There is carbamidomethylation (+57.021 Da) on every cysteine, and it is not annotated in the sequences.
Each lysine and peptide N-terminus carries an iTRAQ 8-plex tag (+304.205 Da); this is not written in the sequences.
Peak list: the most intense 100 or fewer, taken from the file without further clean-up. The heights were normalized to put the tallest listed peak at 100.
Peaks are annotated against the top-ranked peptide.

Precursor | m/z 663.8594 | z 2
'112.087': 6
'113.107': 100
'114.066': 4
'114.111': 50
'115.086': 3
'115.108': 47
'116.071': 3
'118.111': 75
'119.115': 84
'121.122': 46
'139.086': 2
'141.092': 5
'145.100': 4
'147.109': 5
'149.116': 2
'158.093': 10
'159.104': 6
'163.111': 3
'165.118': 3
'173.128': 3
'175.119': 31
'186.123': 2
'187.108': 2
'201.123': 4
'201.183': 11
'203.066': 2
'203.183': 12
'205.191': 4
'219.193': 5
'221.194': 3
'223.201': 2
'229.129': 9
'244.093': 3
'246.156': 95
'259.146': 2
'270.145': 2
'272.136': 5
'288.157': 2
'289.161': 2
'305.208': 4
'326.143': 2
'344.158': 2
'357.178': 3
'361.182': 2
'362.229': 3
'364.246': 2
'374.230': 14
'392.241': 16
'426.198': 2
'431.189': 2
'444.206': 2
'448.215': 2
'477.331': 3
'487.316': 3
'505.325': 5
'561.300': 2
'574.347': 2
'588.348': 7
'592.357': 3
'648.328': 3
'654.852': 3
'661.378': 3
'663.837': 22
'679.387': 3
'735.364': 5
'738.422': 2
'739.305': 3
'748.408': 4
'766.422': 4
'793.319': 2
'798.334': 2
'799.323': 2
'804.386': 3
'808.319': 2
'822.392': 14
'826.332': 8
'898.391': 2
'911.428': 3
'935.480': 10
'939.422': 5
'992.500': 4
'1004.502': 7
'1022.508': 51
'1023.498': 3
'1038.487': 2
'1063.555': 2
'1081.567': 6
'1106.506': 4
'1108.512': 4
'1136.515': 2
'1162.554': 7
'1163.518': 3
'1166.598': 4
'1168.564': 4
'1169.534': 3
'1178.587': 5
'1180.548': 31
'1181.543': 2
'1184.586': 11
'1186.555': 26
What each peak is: R-NH3 immonium at 112.087; reporter ion at 113.107; reporter ion at 114.111; reporter ion at 115.108; reporter ion at 118.111; reporter ion at 119.115; reporter ion at 121.122; y1-NH3 at 158.093; int(IS-CO) at 173.128; y1 at 175.119; int(IS) at 201.123; int(SD) at 203.066; y2-NH3 at 229.129; y2 at 246.156; int(ISS-H2O) at 270.145; int(ISS) at 288.157; y3-NH3 at 344.158; y3 at 361.182; a1 at 364.246; b1 at 392.241; y4-NH3 at 431.189; y4 at 448.215; a2 at 477.331; b2-H2O at 487.316; b2 at 505.325; y5 at 561.300; b3-H2O at 574.347; b3 at 592.357; y6 at 648.328; precursor-H2O++ at 654.852; b4-H2O at 661.378; b4 at 679.387; y7 at 735.364; b5-H2O at 748.408; b5 at 766.422; y8-H2O at 804.386; y8 at 822.392; y9 at 935.480; b8-H2O at 1063.555; b8 at 1081.567
Peptide call: SISSSLSDAR
Probability: 99%
Molecular formula: C47[13C]7H95N16[15N]O21 | Calculated mass: 1325.7094 Da | Neutral mass: 1325.704 Da

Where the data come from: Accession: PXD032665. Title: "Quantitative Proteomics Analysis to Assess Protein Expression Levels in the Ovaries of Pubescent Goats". Organism(s): Capra hircus. Proteins were cut into peptides with trypsin. Spectra from Q Exactive HF.